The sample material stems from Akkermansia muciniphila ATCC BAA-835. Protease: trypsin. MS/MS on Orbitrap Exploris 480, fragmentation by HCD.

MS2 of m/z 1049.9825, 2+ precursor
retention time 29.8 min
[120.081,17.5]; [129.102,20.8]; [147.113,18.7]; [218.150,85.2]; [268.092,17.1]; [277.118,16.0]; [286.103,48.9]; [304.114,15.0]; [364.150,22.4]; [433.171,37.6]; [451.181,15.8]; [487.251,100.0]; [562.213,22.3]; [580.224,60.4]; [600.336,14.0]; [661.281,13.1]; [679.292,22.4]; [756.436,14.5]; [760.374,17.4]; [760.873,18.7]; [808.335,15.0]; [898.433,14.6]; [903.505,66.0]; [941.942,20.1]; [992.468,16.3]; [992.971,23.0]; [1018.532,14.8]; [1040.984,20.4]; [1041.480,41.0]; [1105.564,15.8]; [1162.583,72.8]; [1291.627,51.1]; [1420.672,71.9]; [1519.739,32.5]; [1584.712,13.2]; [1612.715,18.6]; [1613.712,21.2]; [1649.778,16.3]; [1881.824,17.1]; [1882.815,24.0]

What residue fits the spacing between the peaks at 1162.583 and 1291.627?
The observed gap, 129.044, agrees with the residue mass of glutamate (E), 129.043.

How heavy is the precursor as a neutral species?
It is 2097.950 Da, since (m/z − 1.00728) × 2 gives that value.

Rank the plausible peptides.
DTSFEVEEGSDFRIPGDAK
Estimated confidence: confident, 99%

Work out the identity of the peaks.
| m/z | ion |
|---|---|
| 487.251 | y5 |
| 218.150 | y2 |
| 1162.583 | y11 |
| 1420.672 | y13 |
| 903.505 | y8 |
| 580.224 | b5 |
| 1291.627 | y12 |
| 286.103 | b3-H2O |
| 1041.480 | p-H2O^2+ isotope |
| 433.171 | b4-H2O |
| 1519.739 | y14 |
| 1882.815 | b17 isotope |
| 992.971 | y18^2+ isotope |
| 364.150 | SFE internal |
| 679.292 | b6 |
| 562.213 | b5-H2O |
| 1613.712 | b14 isotope |
| 129.102 | y1-H2O |
| 1040.984 | p-H2O^2+ |
| 941.942 | y17^2+ |
| 147.113 | y1 |
| 760.873 | y14^2+ isotope |
| 1612.715 | b14 |
| 120.081 | immonium F |
| 760.374 | y14^2+ |
| 1881.824 | b17 |
| 992.468 | y18^2+ |
| 277.118 | FE internal |
| 451.181 | b4 |
| 1105.564 | y10 |
| 808.335 | b7 |
| 304.114 | b3 |
| 1018.532 | y9 |
| 898.433 | y16^2+ |
| 756.436 | y7 |
| 600.336 | y6 |
| 1584.712 | a14 |
| 661.281 | b6-H2O |

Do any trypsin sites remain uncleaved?
1 left uncut: after R13.